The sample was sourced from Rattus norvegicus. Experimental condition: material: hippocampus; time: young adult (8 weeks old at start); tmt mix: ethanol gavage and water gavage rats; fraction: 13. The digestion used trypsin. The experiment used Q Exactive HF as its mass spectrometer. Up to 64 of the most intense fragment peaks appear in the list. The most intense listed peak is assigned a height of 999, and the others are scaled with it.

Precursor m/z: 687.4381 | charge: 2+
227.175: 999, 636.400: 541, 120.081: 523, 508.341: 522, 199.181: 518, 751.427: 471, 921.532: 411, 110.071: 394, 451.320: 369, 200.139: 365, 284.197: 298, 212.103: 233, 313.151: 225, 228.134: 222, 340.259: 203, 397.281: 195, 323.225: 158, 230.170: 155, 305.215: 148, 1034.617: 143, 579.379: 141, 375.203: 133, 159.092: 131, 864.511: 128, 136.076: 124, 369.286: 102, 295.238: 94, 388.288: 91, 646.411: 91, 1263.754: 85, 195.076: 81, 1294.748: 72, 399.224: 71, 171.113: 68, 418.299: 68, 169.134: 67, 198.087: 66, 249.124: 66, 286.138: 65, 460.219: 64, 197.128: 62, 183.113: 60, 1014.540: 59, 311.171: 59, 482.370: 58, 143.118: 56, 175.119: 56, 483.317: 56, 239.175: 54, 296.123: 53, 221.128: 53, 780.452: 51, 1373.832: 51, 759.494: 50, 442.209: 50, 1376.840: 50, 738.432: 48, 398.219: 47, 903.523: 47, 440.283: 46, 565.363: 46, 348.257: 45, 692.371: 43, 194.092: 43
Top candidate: ILILGLDGAGK(+304.21)
Confidence: 99%
Theoretical neutral mass: 1372.8614 Da
Precursor mass error: +0.1 ppm
Explained intensity: 53%
Bonds covered: 9 of 10
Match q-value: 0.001
Taxon: Rattus norvegicus
Precursor neutral mass: 1372.862 Da
Order not fixed by the main ion series: none
Peak labels:
227.175: 999 <b2>, 636.400: 541 <y4>, 120.081: 523 <?>, 508.341: 522 <y2>, 199.181: 518 <a2>, 751.427: 471 <y5>, 921.532: 411 <y7>, 110.071: 394 <?>, 451.320: 369 <y1>, 200.139: 365 <?>, 284.197: 298 <internal ILG>, 212.103: 233 <?>, 313.151: 225 <?>, 228.134: 222 <?>, 340.259: 203 <b3>, 397.281: 195 <internal LILG>, 323.225: 158 <?>, 230.170: 155 <?>, 305.215: 148 <intact tag>, 1034.617: 143 <y8>, 579.379: 141 <y3>, 375.203: 133 <?>, 159.092: 131 <?>, 864.511: 128 <y6>, 136.076: 124 <?>, 369.286: 102 <?>, 295.238: 94 <?>, 388.288: 91 <?>, 646.411: 91 <?>, 1263.754: 85 <?>, 195.076: 81 <?>, 1294.748: 72 <?>, 399.224: 71 <internal LGLD>, 171.113: 68 <internal LG>, 418.299: 68 <?>, 169.134: 67 <?>, 198.087: 66 <?>, 249.124: 66 <?>, 286.138: 65 <internal GLD>, 460.219: 64 <?>, 197.128: 62 <?>, 183.113: 60 <?>, 1014.540: 59 <?>, 311.171: 59 <?>, 482.370: 58 <?>, 143.118: 56 <internal LG-CO>, 175.119: 56 <?>, 483.317: 56 <?>, 239.175: 54 <?>, 296.123: 53 <?>, 221.128: 53 <?>, 780.452: 51 <?>, 1373.832: 51 <?>, 759.494: 50 <?>, 442.209: 50 <?>, 1376.840: 50 <?>, 738.432: 48 <?>, 398.219: 47 <?>, 903.523: 47 <y7-H2O>, 440.283: 46 <?>, 565.363: 46 <?>, 348.257: 45 <?>, 692.371: 43 <?>, 194.092: 43 <?>